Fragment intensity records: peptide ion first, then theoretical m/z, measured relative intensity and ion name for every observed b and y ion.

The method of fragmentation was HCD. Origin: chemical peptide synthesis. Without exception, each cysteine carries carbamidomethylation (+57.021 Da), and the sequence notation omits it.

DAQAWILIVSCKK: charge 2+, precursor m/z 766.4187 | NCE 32
- 147.113(26) y1
- 187.071(24) b2
- 275.208(11) y2
- 315.130(78) b3
- 386.167(95) b4
- 435.238(18) y3
- 522.270(50) y4
- 572.246(38) b5
- 609.357(12) y10²⁺
- 621.339(57) y5
- 685.330(23) b6
- 734.423(61) y6
- 847.507(100) y7
- 960.591(99) y8
- 1146.670(87) y9
- 1217.708(54) y10

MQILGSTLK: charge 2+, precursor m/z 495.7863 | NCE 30
- 147.113(6) y1
- 260.106(83) b2
- 260.197(4) y2
- 309.695(2) y6²⁺
- 361.245(4) y3
- 373.190(17) b3
- 430.266(2) y8²⁺
- 448.277(4) y4
- 486.274(1) b4
- 505.298(35) y5
- 618.382(55) y6
- 731.466(100) y7
- 859.525(15) y8

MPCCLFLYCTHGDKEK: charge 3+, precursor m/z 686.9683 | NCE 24
- 147.113(8) y1
- 229.101(4) b2
- 276.155(2) y2
- 357.182(4) y6²⁺
- 389.131(8) b3
- 404.250(10) y3
- 407.706(2) y7²⁺
- 487.722(4) y8²⁺
- 519.277(2) y4
- 569.253(10) y9²⁺
- 576.299(10) y5
- 625.795(12) y10²⁺
- 662.246(4) b5
- 699.330(18) y11²⁺
- 713.358(4) y6
- 755.872(18) y12²⁺
- 809.314(8) b6
- 814.405(8) y7
- 828.327(10) b13²⁺
- 835.887(32) y13²⁺
- 892.375(8) b14²⁺
- 915.902(62) y14²⁺
- 922.398(12) b7
- 956.896(14) b15²⁺
- 964.429(100) y15²⁺
- 974.436(8) y8
- 1137.499(4) y9
- 1250.583(2) y10

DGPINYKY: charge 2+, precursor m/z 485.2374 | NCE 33
- 173.056(7) b2
- 182.081(100) y1
- 270.108(16) b3
- 310.176(31) y2
- 399.213(35) y6²⁺
- 427.724(2) y7²⁺
- 473.239(13) y3
- 587.282(39) y4
- 700.366(23) y5
- 788.394(21) b7
- 797.419(9) y6

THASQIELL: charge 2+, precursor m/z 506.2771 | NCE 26
- 132.102(18) y1
- 239.114(3) b2
- 245.186(29) y2
- 263.124(2) b5²⁺
- 310.151(3) b3
- 319.666(6) b6²⁺
- 374.229(1) y3
- 384.188(17) b7²⁺
- 397.183(2) b4
- 440.730(3) b8²⁺
- 525.242(21) b5
- 638.326(29) b6
- 767.368(100) b7
- 880.452(24) b8

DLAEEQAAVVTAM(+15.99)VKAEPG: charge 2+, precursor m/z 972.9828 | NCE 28
- 173.092(100) y2
- 229.118(23) b2
- 300.155(12) b3
- 429.198(12) b4
- 501.267(15) y5
- 558.241(11) b5
- 600.335(6) y6
- 686.299(9) b6
- 747.371(35) y7
- 757.336(28) b7
- 818.408(17) y8
- 828.373(29) b8
- 919.455(32) y9
- 927.442(23) b9
- 935.467(9) b18²⁺
- 1018.524(37) y10
- 1026.510(12) b10
- 1117.592(20) y11
- 1188.629(20) y12
- 1259.666(11) y13

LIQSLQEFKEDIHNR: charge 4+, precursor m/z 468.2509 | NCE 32
- 175.119(21) y1
- 213.614(56) y3²⁺
- 227.175(42) b2
- 270.156(84) y4²⁺
- 289.162(51) y2
- 327.670(9) y5²⁺
- 353.517(5) y8³⁺
- 355.234(5) b3
- 392.191(11) y6²⁺
- 426.221(100) y3
- 439.218(18) y10³⁺
- 442.266(2) b4
- 456.238(49) y7²⁺
- 476.913(9) y11³⁺
- 505.923(9) y12³⁺
- 529.773(60) y8²⁺
- 539.305(65) y4
- 548.609(4) y13³⁺
- 594.294(47) y9²⁺
- 654.332(63) y5
- 658.323(47) y10²⁺
- 714.865(35) y11²⁺
- 758.381(67) y12²⁺
- 783.374(88) y6
- 822.410(9) y13²⁺
- 911.469(25) y7
- 1058.538(21) y8
- 1187.580(9) y9

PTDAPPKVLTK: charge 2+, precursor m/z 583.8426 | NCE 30
- 147.113(19) y1
- 199.108(24) b2
- 248.160(14) y2
- 314.135(41) b3
- 361.245(7) y3
- 385.172(40) b4
- 391.760(8) y7²⁺
- 427.279(7) y8²⁺
- 460.313(3) y4
- 482.225(5) b5
- 484.792(2) y9²⁺
- 535.316(17) y10²⁺
- 685.461(13) y6
- 782.513(100) y7
- 806.441(3) b8
- 853.551(25) y8
- 919.525(8) b9
- 968.578(51) y9
- 1020.572(6) b10
- 1069.625(32) y10

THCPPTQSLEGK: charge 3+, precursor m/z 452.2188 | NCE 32
- 147.113(26) y1
- 167.092(9) y3²⁺
- 204.134(88) y2
- 223.634(2) y4²⁺
- 239.114(69) b2
- 248.602(9) b4²⁺
- 297.129(8) b5²⁺
- 333.177(42) y3
- 347.652(8) b6²⁺
- 399.145(100) b3
- 430.230(3) y8²⁺
- 446.261(24) y4
- 478.756(6) y9²⁺
- 496.197(28) b4
- 533.293(85) y5
- 593.250(2) b5
- 661.352(19) y6
- 694.298(7) b6
- 762.399(9) y7
- 859.452(7) y8

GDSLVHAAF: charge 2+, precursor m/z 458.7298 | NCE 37
- 166.086(100) y1
- 173.056(37) b2
- 260.088(18) b3
- 445.219(32) y4
- 544.288(18) y5
- 609.299(8) b6
- 657.372(6) y6
- 680.336(8) b7
- 744.404(3) y7